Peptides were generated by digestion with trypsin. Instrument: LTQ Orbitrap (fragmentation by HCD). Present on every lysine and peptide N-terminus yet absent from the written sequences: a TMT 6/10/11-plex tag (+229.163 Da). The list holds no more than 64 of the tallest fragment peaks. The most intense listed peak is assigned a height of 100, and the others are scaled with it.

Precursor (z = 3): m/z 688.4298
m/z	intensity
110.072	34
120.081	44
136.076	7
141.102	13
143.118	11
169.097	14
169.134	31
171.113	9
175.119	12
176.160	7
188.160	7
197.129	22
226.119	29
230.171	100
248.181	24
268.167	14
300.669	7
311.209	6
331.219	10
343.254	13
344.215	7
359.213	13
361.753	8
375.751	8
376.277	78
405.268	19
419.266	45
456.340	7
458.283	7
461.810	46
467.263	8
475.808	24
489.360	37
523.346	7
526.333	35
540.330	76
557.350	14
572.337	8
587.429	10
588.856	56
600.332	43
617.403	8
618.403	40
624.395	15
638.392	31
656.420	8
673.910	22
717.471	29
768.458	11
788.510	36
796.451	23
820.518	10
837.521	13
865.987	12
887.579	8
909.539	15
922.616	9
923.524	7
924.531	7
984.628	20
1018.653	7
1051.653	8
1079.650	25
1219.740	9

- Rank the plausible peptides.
  KYSLEPVAVELK
Conf.: high, 99%

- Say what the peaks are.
  136.08 -> imm. Y; 143.12 -> int. VA-CO; 169.13 -> int. PV-CO; 171.11 -> int. VA; 197.13 -> int. PV; 230.17 -> whole tag; 268.17 -> int. PVA; 375.75 -> b2++; 376.28 -> y1; 419.27 -> b3++; 475.81 -> b4++; 489.36 -> y2; 540.33 -> b5++; 587.43 -> b1; 588.86 -> b6++; 618.40 -> y3; 638.39 -> b7++; 673.91 -> b8++; 717.47 -> y4; 788.51 -> y5; 837.52 -> b3; 887.58 -> y6; 984.63 -> y7; 1051.65 -> a5; 1079.65 -> b5

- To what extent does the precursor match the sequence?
  With a calculated m/z of 688.4288, the error comes to +1.4 ppm.